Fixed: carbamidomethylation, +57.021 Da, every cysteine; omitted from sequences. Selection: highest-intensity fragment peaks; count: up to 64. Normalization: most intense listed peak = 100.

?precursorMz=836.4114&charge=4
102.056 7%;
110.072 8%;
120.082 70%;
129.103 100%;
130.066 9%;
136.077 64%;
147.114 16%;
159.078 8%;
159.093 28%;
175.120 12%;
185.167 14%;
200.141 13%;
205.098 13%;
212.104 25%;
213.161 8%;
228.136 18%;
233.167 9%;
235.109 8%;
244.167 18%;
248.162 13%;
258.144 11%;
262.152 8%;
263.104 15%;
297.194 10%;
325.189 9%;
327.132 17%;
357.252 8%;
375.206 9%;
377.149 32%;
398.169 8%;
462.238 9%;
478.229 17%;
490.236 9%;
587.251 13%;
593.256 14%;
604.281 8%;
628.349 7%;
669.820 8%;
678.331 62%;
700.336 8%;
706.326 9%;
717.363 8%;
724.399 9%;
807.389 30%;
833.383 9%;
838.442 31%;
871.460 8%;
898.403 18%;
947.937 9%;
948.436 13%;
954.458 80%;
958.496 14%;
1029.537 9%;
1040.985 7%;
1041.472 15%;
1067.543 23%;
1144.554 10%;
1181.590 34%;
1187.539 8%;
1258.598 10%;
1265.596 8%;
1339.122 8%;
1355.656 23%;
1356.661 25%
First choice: VLKP(ox)GGVFGVYEWVMTDKYDETNEEHRK - weak, 55% or something else - weak, 45%
Peak annotations:
| m/z | ion |
|---|---|
| 129.103 | y1-H2O+ |
| 120.082 | imm(F) |
| 136.077 | imm(Y) |
| 159.093 | imm(W) |
| 898.403 | y14++ |
| 147.114 | y1+ |
| 185.167 | a2+ |
| 948.436 | y15++ iso1 |
| 947.937 | y15++ |
| 213.161 | b2+ |
| 110.072 | imm(H) |
| 1040.985 | y16++ |
| 102.056 | imm(E) |
Looks chimeric with: FGIPNDASFAEYITK (2+, m/z 836.92): b2+ 205.098, y2+ 248.162, y7+ 871.460, y8+ 958.496, y10+ 1144.554, y11+ 1258.598, y12+ 1355.656

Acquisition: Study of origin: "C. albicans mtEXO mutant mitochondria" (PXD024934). The biological material was derived from Candida albicans. Sample details: material: isolated mitochondria; extract: FASP trypsin digest. Proteins were subjected to digestion with trypsin. Mass spectrometer: LTQ Orbitrap Elite. Fragmentation method: HCD.